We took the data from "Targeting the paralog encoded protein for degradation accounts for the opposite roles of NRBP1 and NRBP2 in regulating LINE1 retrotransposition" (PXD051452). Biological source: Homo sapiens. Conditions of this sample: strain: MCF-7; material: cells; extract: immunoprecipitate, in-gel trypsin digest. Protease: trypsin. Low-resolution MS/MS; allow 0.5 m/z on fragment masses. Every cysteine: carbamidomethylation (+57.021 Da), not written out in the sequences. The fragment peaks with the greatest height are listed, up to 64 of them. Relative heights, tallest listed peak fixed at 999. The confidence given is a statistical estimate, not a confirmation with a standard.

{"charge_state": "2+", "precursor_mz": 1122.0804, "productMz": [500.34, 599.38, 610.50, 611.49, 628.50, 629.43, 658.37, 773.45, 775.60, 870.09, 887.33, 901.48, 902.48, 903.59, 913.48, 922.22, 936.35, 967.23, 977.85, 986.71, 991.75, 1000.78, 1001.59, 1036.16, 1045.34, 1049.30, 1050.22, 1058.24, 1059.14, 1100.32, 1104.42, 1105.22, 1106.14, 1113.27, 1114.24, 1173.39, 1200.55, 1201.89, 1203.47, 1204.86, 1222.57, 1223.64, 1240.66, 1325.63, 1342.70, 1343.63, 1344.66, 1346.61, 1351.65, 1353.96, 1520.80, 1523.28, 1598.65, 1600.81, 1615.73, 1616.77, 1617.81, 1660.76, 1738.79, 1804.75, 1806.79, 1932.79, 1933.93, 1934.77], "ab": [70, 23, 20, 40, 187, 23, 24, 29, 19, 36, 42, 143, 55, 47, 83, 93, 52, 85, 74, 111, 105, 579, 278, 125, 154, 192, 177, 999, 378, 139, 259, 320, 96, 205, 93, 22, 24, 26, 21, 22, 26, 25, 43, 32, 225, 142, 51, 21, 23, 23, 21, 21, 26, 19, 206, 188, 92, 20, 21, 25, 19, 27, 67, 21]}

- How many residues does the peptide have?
  The peptide is 20 residues long.

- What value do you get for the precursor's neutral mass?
  Applying (m/z − 1.00728) × 2 yields 2242.146 Da.

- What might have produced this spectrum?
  {"GPRPPNQQQPIEGTDRVEPK": 0.99}

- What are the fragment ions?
  610.50,y5-18
611.49,y5-17
628.50,y5
629.43,y5 isotope
870.09,y15^2
901.48,y8
902.48,y8 isotope
967.23,y17^2
986.71,b9-17
1000.78,b18^2
1036.16,y18-18^2
1045.34,y18^2
1049.30,b19^2
1100.32,b10
1113.27,parent-18^2
1222.57,y11-18
1240.66,y11
1325.63,b12-17
1342.70,b12
1343.63,b12 isotope
1351.65,y12-17
1598.65,b15-17
1615.73,b15
1616.77,b15 isotope
1738.79,y15
1932.79,y17

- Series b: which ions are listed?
  b10, b12, b15, b18 and b19.